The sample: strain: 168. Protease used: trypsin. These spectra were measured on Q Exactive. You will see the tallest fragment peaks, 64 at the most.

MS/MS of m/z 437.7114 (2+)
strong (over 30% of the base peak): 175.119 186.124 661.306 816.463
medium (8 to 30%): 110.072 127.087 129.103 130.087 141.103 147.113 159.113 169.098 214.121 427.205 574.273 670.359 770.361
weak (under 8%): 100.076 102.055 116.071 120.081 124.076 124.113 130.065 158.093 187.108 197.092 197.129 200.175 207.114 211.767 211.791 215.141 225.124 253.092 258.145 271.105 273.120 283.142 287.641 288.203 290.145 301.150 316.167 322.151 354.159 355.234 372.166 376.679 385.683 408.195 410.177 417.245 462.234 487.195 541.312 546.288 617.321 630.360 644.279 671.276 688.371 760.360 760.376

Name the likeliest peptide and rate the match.
#1 NVSFHDR	0.99

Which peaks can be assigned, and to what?
m/z 110.072: imm H
m/z 120.081: imm F
m/z 158.093: y1-NH3+
m/z 159.113: internal VS-CO
m/z 169.098: internal VS-H2O
m/z 175.119: y1+
m/z 186.124: a2+
m/z 187.108: internal VS
m/z 197.092: b2-NH3+
m/z 214.121: b2+
m/z 253.092: internal HD
m/z 273.120: y2-NH3+
m/z 283.142: b3-H2O+
m/z 287.641: y4++
m/z 290.145: y2+
m/z 301.150: b3+
m/z 322.151: y5-H2O++
m/z 354.159: internal SFH-H2O
m/z 372.166: internal SFH
m/z 410.177: y3-NH3+
m/z 427.205: y3+
m/z 487.195: internal SFHD
m/z 574.273: y4+
m/z 644.279: y5-NH3+
m/z 661.306: y5+
m/z 760.376: y6+

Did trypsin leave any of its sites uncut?
None present.

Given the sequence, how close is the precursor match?
The expected m/z is 437.7119, making the error -1.2 ppm.

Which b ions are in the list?
b2 and b3.